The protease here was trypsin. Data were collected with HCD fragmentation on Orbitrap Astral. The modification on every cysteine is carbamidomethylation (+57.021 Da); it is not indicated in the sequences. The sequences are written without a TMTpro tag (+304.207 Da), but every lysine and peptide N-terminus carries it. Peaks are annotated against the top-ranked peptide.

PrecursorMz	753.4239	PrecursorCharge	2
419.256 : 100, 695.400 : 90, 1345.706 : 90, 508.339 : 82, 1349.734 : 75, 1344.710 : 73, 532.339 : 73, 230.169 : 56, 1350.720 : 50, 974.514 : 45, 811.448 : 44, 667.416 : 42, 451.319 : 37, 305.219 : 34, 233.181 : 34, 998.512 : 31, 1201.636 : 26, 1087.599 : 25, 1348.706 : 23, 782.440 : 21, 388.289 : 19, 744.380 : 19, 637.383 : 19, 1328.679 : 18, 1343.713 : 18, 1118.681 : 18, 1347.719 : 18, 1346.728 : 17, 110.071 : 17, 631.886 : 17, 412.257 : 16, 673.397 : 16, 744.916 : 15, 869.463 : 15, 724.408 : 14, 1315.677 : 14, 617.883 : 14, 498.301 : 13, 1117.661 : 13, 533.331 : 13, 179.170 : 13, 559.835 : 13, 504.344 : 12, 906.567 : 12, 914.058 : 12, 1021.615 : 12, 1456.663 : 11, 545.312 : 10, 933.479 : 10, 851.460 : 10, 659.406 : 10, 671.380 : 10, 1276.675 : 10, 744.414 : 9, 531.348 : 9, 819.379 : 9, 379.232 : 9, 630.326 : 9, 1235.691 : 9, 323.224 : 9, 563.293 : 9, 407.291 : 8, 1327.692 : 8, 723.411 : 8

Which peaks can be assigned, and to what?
[(451.319, "y1 +K"), (508.339, "y2 +G"), (637.383, "y3 +E"), (724.408, "y4 +S"), (811.448, "y5 +S"), (974.514, "y6 +Y"), (1087.599, "y7 +L"), (419.256, "b1 +N"), (532.339, "b2 +L"), (695.400, "b3 +Y"), (782.440, "b4 +S"), (869.463, "b5 +S"), (998.512, "b6 +E"), (851.460, "b5-H2O"), (504.344, "a2"), (667.416, "a3"), (744.414, "p-H2O^2"), (744.916, "p-NH3^2")]

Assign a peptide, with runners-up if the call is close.
NLYSSEGK, very strong

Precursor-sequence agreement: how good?
The calculated m/z is 753.4264, so the error is -3.3 ppm.

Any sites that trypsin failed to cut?
Count: 0.

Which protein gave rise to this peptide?
ATP-dependent 6-phosphofructokinase, liver type (PFKL, P17858), residues 641 to 648.

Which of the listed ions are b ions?
b1, b2, b3, b4, b5 and b6.